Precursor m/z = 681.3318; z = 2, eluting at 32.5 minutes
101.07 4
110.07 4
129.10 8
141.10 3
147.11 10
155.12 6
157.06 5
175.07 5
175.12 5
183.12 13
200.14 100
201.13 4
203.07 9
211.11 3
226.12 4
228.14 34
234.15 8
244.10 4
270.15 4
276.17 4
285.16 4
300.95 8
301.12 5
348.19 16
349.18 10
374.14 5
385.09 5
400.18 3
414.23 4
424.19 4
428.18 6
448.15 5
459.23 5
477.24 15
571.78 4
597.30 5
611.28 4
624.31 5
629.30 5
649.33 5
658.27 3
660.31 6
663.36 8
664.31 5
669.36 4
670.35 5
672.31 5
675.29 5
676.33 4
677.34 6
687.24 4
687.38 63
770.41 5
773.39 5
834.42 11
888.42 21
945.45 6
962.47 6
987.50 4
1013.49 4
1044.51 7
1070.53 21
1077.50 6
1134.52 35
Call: NLGDQM[Oxidation]PLENSK
Est. probability: 99%
Mass error: +14.5 ppm; Share of listed intensity explained: 66%; Cleavages seen: 10 of 11; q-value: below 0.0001; Precursor neutral mass: 1360.649 Da
Annotation:
- 101.07: Q immonium
- 129.10: y(1)-H2O
- 147.11: y(1)
- 200.14: a(2)
- 211.11: b(2)-NH3
- 228.14: b(2)
- 234.15: y(2)
- 244.10: DQ internal
- 285.16: b(3)
- 301.12: GDQ internal
- 348.19: y(3)
- 400.18: b(4)
- 448.15: GDQM[Oxidation] internal
- 459.23: y(4)-H2O
- 477.24: y(4)
- 624.31: y(11) 2+
- 649.33: precursor-CH4SO 2+
- 669.36: y(6)-H2O
- 670.35: y(6)-NH3
- 675.29: b(6)
- 687.38: y(6)
- 770.41: y(7)-CH4SO
- 834.42: y(7)
- 945.45: y(8)-NH3
- 962.47: y(8)
- 1070.53: y(10)-CH4SO
- 1077.50: y(9)
- 1134.52: y(10)

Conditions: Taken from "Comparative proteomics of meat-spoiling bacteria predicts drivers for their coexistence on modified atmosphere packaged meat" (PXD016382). Conditions of this sample: material: bacterial cells; medium: meat simulation medium; time: exponential growth phase. The protease here was trypsin. Peptides were fragmented with HCD and the spectra were recorded on Q Exactive HF-X.